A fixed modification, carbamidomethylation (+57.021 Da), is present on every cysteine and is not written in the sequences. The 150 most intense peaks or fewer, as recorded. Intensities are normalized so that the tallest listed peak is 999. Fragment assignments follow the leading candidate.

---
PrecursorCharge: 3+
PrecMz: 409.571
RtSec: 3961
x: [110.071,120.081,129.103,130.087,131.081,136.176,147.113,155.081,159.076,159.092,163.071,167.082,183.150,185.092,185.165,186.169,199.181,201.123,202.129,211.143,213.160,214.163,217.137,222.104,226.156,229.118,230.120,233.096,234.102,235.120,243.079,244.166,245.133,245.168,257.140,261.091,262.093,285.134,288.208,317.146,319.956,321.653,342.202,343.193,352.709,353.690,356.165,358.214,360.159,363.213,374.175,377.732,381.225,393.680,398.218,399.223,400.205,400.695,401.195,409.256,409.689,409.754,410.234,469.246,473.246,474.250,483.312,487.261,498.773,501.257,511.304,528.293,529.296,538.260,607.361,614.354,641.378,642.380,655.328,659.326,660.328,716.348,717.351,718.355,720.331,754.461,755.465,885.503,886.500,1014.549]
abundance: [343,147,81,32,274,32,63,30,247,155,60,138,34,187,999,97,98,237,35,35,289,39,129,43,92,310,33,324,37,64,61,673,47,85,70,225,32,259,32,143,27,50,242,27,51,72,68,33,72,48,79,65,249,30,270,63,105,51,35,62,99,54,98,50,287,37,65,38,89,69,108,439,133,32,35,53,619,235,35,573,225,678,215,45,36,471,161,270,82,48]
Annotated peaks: 147.113: y1 +K, 244.166: y2 +P, 381.225: y3 +H, 528.293: y4 +F, 641.378: y5 +L, 754.461: y6 +L, 377.732: y6++, 885.503: y7 +M, 1014.549: y8 +E, 213.160: b2 +LV, 342.202: b3 +E, 473.246: b4 +M, 129.103: y1-H2O, 130.087: y1-NH3, 226.156: y2-H2O, 363.213: y3-H2O, 498.773: y8-H2O++, 185.165: a2, 201.123: internal VE-CO, 217.137: internal ML-CO, 229.118: internal VE, 233.096: internal EM-CO, 235.120: internal HP, 243.079: internal EM-H2O, 245.133: internal ML, 257.140: internal FH-CO, 261.091: internal EM, 285.134: internal FH, 356.165: internal EML-H2O, 358.214: internal MLL, 360.159: internal VEM, 374.175: internal EML, 398.218: internal LFH, 487.261: internal EMLL, 511.304: internal LLFH, 110.071: immonium H, 120.081: immonium F, 186.169: a2 13C, 214.163: b2 13C, 230.120: internal VE 13C, 234.102: internal EM-CO 13C, 245.168: y2 13C, 262.093: internal EM 13C, 399.223: internal LFH 13C, 474.250: b4 13C, 529.296: y4 13C, 642.380: y5 13C, 755.465: y6 13C, 886.500: y7 13C
Rank 1: LVEMLLFHPK [firm]
Modifications: none
Elemental formula: C59H95N13O13S
Intensity explained: 67%
Cleavages seen: 8 of 9
Protein's organism: Mus musculus
Observed mass: 1225.691 Da

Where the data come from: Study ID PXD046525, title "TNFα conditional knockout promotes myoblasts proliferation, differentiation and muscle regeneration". Organism of origin: Mus musculus. Recorded for this sample: material: primary myoblasts; genotype: floxed control (Tnf flox); time: 2 days differentiation; extract: cytoplasmic protein fraction. The sample was digested using trypsin. Precursors were fragmented using HCD; instrument: Orbitrap Exploris 480.